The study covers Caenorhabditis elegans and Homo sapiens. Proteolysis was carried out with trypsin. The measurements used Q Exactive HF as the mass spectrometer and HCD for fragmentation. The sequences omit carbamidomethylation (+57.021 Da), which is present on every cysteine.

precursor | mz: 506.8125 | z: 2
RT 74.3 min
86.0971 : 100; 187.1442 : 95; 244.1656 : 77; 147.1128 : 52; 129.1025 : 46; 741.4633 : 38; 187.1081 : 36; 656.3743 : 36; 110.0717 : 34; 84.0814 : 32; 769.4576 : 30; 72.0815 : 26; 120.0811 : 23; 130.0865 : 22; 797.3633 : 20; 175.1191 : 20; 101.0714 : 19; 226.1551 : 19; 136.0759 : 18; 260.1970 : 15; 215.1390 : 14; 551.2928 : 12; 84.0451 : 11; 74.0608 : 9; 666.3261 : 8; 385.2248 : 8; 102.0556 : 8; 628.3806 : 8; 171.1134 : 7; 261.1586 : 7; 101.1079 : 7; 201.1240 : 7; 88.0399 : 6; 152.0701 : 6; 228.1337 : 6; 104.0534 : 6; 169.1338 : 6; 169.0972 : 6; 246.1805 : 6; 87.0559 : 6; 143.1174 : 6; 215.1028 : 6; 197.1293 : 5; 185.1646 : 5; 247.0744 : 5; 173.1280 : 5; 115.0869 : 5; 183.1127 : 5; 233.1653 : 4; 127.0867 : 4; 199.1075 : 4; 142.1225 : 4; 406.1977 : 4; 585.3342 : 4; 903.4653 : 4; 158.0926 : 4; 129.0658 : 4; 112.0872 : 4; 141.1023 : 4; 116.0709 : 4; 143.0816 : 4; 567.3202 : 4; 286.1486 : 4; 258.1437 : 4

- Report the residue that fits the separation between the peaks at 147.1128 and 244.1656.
  Here the gap is 97.0528, a match for proline (P) with its residue mass of 97.0528.

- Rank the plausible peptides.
  RLDISALPK
Match probability: 0.98
Runners-up: none

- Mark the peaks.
  147.1128 y1 | 244.1656 y2 | 585.3342 b5 | 656.3743 b6 | 769.4576 b7 | 129.1025 y1-H2O | 130.0865 y1-NH3 | 226.1551 y2-H2O | 567.3202 b5-H2O | 628.3806 a6 | 741.4633 a7 | 84.0814 imm. K-NH3 | 86.0971 imm. L/I | 88.0399 imm. D | 101.1079 imm. K | 112.0872 imm. R-NH3

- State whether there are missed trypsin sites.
  1 found, after R1.

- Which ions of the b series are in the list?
  b5, b6 and b7.

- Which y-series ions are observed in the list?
  y1 and y2.

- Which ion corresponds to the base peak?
  It is imm. L/I at m/z 86.0971: the immonium ion of leucine or isoleucine.